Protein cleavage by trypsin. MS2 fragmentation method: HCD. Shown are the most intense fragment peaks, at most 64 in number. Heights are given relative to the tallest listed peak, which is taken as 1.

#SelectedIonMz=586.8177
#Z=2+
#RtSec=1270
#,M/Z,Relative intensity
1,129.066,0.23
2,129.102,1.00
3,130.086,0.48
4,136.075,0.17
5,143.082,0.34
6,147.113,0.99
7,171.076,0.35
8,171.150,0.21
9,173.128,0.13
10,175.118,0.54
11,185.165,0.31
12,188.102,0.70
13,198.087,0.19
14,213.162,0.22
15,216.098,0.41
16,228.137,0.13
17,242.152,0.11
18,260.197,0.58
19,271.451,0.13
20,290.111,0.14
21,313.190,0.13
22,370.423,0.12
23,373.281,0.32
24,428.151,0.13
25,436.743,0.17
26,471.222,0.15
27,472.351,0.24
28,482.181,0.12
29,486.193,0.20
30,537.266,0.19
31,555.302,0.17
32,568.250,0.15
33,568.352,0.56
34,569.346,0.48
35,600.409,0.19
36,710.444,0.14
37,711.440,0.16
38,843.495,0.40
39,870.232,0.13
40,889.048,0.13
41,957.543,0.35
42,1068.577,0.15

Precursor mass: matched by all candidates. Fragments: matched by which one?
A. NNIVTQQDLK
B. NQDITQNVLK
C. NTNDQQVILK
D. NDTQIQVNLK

Candidate C, NTNDQQVILK. Matched b and y fragment ions: 2 for A, 3 for B, 8 for C and 2 for D.

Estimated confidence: near certain, 99%
Peak annotations:
| m/z | ion |
|---|---|
| 129.102 | y1-18 |
| 147.113 | y1 |
| 188.102 | a2 |
| 260.197 | y2 |
| 130.086 | y1-17 |
| 216.098 | b2 |
| 843.495 | y7 |
| 957.543 | y8 |
| 373.281 | y3 |
| 185.165 | internal VI-28 |
| 472.351 | y4 |
| 213.162 | internal VI |
| 486.193 | internal NDQQ |
| 198.087 | b2-18 |
| 600.409 | y5 |
| 711.440 | y6-17 |
| 471.222 | internal DQQV |
| 228.137 | internal QV |